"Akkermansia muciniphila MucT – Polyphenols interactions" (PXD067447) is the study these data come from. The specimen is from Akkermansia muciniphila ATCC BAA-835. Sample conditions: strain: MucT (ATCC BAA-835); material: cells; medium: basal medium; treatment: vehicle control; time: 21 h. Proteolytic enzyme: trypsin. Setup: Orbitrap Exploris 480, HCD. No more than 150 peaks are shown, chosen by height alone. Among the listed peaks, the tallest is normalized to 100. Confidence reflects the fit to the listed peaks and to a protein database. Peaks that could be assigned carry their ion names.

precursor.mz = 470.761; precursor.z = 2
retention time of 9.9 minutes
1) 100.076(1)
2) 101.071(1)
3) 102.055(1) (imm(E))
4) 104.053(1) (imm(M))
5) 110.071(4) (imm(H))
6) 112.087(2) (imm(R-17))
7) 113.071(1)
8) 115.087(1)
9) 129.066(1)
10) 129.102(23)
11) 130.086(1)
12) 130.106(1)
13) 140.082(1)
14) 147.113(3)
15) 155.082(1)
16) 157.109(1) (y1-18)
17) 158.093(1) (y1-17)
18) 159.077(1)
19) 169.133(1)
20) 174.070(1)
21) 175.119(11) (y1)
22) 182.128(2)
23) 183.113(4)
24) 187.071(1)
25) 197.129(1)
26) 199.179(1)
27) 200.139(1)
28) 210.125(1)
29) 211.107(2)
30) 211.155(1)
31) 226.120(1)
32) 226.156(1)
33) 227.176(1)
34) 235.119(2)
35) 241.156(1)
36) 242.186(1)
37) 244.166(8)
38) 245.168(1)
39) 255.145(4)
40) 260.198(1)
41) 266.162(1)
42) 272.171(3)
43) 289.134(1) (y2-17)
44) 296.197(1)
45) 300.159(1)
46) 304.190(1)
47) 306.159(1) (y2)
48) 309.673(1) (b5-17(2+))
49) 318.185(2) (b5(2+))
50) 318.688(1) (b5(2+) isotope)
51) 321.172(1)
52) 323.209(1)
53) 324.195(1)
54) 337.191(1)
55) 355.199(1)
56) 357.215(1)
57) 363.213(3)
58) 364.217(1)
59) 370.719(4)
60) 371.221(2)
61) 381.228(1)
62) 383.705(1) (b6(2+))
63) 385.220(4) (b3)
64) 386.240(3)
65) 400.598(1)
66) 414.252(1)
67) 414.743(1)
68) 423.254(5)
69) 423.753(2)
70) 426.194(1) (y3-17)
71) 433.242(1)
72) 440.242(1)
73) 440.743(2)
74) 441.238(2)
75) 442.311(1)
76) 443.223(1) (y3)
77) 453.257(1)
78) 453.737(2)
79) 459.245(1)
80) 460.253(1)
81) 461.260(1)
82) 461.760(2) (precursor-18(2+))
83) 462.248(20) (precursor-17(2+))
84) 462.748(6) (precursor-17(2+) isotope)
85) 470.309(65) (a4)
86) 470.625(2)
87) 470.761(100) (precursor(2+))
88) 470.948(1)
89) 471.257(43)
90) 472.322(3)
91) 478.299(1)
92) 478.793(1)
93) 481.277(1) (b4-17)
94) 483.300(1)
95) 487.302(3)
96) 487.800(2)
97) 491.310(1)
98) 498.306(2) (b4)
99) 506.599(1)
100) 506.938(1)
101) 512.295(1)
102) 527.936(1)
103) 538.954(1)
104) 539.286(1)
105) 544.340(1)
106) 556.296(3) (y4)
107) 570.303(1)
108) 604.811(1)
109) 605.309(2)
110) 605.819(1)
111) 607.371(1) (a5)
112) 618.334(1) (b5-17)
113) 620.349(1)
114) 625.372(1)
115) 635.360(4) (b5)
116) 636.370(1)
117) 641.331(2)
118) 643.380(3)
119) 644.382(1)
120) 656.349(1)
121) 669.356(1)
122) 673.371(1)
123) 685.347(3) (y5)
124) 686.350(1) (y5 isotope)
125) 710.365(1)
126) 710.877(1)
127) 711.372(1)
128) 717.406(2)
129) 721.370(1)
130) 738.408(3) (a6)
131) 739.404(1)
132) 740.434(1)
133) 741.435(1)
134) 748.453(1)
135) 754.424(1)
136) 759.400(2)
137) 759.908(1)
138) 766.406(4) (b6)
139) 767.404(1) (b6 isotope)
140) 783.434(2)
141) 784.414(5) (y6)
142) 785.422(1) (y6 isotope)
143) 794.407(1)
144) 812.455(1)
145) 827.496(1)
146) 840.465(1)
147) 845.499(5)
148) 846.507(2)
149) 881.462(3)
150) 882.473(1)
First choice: RVEIHMR - 99%
Formula: C39H69N15O10S
Theoretical neutral mass: 939.5073 Da
From protein: OmpA/MotB domain protein (Amuc_1512, B2ULE6)
Position in protein: 348-354
Taxon: Akkermansia muciniphila